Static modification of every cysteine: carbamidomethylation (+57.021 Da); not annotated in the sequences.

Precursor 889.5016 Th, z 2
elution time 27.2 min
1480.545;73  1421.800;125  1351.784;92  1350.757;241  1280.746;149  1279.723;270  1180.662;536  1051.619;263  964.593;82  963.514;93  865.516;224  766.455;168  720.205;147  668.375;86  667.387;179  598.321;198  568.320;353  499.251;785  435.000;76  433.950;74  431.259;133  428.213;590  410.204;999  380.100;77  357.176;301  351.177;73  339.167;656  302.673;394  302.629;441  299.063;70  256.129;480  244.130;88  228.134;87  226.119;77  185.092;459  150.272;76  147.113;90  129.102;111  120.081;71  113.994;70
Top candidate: [Acetyl]-AAATAAVESVVVVHNVAK (very high)
Modifications: acetylation on the N-terminus
Precursor error: +8.6 ppm
Bond coverage: 14 of 17
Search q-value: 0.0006
Source protein: tRNA/rRNA methyltransferase SpoU type domain-containing protein (LOC104582758, I1HM34)
Protein positions: 2-19
Observed mass: 1776.989 Da
Residues whose order the peaks leave open: A1-A2, N15-A17
Assigned peaks: 147.113 = y1; 431.259 = y4; 568.320 = y5; 667.387 = y6; 766.455 = y7; 865.516 = y8; 964.593 = y9; 1051.619 = y10; 1180.662 = y11; 1279.723 = y12; 1350.757 = y13; 1421.800 = y14; 185.092 = b2; 256.129 = b3; 357.176 = b4; 428.213 = b5; 499.251 = b6; 598.321 = b7; 129.102 = y1-H2O; 339.167 = b4-H2O; 410.204 = b5-H2O; 228.134 = a3; 226.119 = int. AAT-H2O; 244.130 = int. AAT; 351.177 = int. VHN

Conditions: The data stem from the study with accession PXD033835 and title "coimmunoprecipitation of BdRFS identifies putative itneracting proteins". Species sampled: Brachypodium distachyon. Experimental condition: material: leaf; health: healthy; extract: co-immunoprecipitation eluate, in-gel trypsin digest. The proteins were cleaved with trypsin. Acquisition: HCD on Q Exactive HF.